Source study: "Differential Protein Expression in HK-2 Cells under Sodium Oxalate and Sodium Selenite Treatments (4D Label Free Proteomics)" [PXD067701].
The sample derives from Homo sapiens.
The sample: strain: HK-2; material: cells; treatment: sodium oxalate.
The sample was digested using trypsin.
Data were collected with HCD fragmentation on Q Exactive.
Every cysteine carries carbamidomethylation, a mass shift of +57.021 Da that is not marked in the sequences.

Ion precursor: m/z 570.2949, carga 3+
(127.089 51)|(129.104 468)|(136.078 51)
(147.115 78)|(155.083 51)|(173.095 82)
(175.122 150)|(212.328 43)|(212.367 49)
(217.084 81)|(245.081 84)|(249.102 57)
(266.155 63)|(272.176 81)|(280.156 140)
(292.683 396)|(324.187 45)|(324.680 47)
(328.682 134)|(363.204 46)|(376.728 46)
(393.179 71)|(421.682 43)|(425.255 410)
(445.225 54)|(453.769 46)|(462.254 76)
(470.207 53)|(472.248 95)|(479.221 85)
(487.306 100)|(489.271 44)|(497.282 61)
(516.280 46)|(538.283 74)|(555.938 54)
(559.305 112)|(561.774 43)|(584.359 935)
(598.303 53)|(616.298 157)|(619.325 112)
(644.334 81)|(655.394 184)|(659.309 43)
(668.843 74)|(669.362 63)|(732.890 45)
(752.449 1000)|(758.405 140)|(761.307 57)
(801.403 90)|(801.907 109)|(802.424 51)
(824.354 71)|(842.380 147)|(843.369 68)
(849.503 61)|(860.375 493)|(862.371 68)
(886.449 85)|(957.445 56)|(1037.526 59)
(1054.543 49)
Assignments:
- 175.122: y1
- 272.176: y2
- 487.306: y4
- 584.359: y5
- 292.683: y5++
- 655.394: y6
- 752.449: y7
- 376.728: y7++
- 849.503: y8
- 425.255: y8++
- 453.769: y9++
- 497.282: y10++
- 619.325: y12++
- 668.843: y13++
- 732.890: y14++
- 245.081: b2
- 472.248: b4
- 860.375: b8
- 957.445: b9
- 479.221: b9++
- 393.179: b7-H2O++
- 421.682: b8-H2O++
- 470.207: b9-H2O++
- 217.084: a2
- 127.089: GP-CO internal
- 155.083: GP internal
- 266.155: PPA internal
Assignment: DEKVDESGPPAPSKPR
Reliability: 0.99
Modifications: none; Elemental formula: C72H117N21O27; Calculated mass: 1707.8428 Da; Share of listed intensity explained: 61%; Organism: Homo sapiens; Termini: one end was not made by the enzyme